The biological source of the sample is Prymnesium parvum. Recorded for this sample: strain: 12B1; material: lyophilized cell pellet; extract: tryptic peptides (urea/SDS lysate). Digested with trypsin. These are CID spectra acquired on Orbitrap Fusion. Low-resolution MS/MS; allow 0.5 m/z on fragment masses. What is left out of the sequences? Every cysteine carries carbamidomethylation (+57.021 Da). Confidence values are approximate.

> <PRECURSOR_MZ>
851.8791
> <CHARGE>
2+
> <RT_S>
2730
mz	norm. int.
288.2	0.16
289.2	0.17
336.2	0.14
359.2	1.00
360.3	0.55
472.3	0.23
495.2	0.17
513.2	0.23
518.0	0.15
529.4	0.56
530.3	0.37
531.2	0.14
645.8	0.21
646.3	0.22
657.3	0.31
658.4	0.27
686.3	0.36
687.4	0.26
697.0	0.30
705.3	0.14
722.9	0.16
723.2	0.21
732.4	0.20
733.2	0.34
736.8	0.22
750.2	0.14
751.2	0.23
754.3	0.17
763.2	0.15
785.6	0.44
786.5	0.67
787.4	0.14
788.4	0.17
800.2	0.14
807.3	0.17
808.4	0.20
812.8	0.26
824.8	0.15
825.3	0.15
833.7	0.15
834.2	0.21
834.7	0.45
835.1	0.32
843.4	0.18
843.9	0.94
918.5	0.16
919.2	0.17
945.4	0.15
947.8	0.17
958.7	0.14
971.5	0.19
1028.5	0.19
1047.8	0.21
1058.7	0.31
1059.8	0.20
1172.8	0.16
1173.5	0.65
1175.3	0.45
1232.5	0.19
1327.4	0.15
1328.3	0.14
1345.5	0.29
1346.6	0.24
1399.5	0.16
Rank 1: GGDDGEDSGQQQGIALR (prob. 0.99)
Modifications: none | Molecular formula: C66H107N23O30 | Theoretical neutral mass: 1701.7554 Da | Precursor mass error: -6.9 ppm | Bonds covered: 8 of 16 | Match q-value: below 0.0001 | Species: Prymnesium parvum | Order taken from the database: G1-D7, G9-Q10, L16-R17
Matched peaks: 288.2 y2; 359.2 y3; 472.3 y4; 529.4 y5; 657.3 y6; 785.6 y7; 646.3 b7; 733.2 b8; 513.2 b6-H2O